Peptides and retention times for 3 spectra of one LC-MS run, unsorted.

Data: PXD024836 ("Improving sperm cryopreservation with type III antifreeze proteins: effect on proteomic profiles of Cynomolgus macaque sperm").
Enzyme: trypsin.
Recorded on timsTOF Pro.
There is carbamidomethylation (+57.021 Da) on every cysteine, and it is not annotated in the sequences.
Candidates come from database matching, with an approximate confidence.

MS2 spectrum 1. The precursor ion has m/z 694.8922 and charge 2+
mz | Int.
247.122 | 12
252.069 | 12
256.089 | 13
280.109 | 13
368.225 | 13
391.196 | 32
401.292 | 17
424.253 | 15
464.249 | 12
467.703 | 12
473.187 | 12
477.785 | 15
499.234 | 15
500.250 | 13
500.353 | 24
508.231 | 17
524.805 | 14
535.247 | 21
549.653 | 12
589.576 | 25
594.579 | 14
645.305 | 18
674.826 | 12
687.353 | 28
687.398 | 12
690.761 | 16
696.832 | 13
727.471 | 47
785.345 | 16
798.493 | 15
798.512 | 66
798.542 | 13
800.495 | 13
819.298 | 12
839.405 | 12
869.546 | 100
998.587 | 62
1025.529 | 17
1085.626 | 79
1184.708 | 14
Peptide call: GFVSEAANLVLLR (almost certain, 99%)
Fragment ions: 401.29 y3, 500.35 y4, 727.47 y6, 798.51 y7, 869.55 y8, 998.59 y9, 1085.63 y10, 1184.71 y11, 391.20 b4
tR = 66.5 min

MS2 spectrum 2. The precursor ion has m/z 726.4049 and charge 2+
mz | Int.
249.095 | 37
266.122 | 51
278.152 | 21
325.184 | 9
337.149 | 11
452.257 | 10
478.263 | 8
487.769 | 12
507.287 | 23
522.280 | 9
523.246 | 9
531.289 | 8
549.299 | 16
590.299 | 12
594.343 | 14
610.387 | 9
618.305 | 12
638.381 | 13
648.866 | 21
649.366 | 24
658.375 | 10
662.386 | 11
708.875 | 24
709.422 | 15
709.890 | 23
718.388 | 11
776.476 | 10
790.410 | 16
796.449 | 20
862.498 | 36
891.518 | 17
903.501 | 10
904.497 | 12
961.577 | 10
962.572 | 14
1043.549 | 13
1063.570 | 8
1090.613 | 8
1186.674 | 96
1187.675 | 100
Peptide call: HQPQVSLLASIMK (highly likely, 90%)
Fragment ions: 278.15 y2, 478.26 y4, 549.30 y5, 662.39 y6, 862.50 y8, 961.58 y9, 1186.67 y11, 266.12 b2, 590.30 b5, 790.41 b7, 903.50 b8, 452.26 b8++, 487.77 b9++, 531.29 b10++, 648.87 y12-H2O++, 649.37 y12-NH3++, 249.10 b2-NH3, 1043.55 b10-H2O, 522.28 b10-H2O++, 325.18 internal-PQV, 638.38 internal-PQVSLL, 1187.68 y11 isotope
tR = 45.8 min

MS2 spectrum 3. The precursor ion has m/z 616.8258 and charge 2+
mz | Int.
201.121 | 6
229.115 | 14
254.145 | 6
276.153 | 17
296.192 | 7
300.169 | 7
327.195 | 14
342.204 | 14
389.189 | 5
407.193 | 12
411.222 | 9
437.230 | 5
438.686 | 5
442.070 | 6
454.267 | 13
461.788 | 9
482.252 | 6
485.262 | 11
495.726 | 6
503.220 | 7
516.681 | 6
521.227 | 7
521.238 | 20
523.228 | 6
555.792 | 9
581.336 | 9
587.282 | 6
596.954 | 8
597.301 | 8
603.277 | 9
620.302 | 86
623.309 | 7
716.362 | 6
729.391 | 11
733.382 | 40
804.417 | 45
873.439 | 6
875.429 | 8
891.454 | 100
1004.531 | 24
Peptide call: DLLSALVNMEK (almost certain, 99%)
Fragment ions: 276.15 y2, 407.19 y3, 521.24 y4, 620.30 y5, 733.38 y6, 804.42 y7, 891.45 y8, 1004.53 y9, 229.12 b2, 342.20 b3, 389.19 y3-H2O, 503.22 y4-H2O, 603.28 y5-NH3, 716.36 y6-NH3, 873.44 y8-H2O, 437.23 y8-H2O++, 411.22 b4-H2O, 482.25 b5-H2O, 201.12 a2
tR = 75.5 min